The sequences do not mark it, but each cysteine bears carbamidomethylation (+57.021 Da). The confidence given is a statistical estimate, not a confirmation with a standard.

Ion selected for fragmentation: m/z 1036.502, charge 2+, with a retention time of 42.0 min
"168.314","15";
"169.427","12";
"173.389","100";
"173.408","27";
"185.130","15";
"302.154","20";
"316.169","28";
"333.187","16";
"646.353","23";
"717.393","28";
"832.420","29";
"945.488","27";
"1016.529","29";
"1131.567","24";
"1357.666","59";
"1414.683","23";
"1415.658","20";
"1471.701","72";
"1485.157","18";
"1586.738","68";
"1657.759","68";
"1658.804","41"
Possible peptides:
1) IAMVADGGPEDAIDALEAASR (99%)
Formula: C86H142N24O33S
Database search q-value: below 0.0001
Protein match: Succinate-semialdehyde dehydrogenase [NADP(+)] GabD (gabD2, A0A0D8FTL2)
Taxon: Ferrimicrobium acidiphilum
Observed mass: 2070.989 Da
Order not fixed by the main ion series: I1-A2, P9-E10, L16-A18, A19-R21
Interpreted peaks:
y3 333.19
y6 646.35
y7 717.39
y8 832.42
y9 945.49
y10 1016.53
y11 1131.57
y13 1357.67
y14 1414.68
y15 1471.70
y16 1586.74
y17 1657.76
b2 185.13
b3 316.17
AMV internal 302.15

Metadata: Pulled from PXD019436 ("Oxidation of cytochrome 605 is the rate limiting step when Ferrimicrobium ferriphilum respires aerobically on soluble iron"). The sample was prepared from Ferrimicrobium acidiphilum DSM 19497. The sample: run type: fraction series; strain: DSM 19497; material: cells; fraction: basic reverse phase fraction 08. Proteolytic enzyme: trypsin. Acquisition details: instrument Orbitrap Fusion, fragmentation HCD.